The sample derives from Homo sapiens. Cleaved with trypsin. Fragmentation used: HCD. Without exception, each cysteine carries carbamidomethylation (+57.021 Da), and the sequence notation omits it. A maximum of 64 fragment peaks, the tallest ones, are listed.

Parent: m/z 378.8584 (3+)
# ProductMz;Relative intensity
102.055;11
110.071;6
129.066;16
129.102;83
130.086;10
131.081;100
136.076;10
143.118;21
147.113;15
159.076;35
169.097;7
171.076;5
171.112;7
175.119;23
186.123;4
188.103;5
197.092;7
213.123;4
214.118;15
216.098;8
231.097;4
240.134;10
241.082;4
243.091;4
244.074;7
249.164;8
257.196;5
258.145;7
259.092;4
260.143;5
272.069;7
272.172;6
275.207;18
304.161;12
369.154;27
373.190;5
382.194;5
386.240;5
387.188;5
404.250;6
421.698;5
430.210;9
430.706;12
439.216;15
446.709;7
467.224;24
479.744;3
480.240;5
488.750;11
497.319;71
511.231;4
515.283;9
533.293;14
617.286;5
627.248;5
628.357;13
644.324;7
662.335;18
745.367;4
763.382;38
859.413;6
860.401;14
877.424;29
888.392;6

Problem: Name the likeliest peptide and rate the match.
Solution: {"SAVNTEEEKK": "99%"}

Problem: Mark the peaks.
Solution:
y1	147.113
y2	275.207
y3	404.250
y4	533.293
y5	662.335
y6	763.382
y6^2+	382.194
y7	877.424
y7^2+	439.216
y8^2+	488.750
b2	159.076
b3	258.145
y1-18	129.102
y1-17	130.086
y2-18	257.196
y3-18	386.240
y4-18	515.283
y5-18	644.324
y6-18	745.367
y7-18	859.413
y7-17	860.401
y7-18^2+	430.210
y7-17^2+	430.706
y8-18^2+	479.744
y8-17^2+	480.240
b3-18	240.134
a2	131.081
AV-28 internal	143.118
AV internal	171.112
VN-28 internal	186.123
NT-28 internal	188.103
VN internal	214.118
NT internal	216.098
TE internal	231.097
EE-18 internal	241.082
EE internal	259.092
EEK internal	387.188
imm(E)	102.055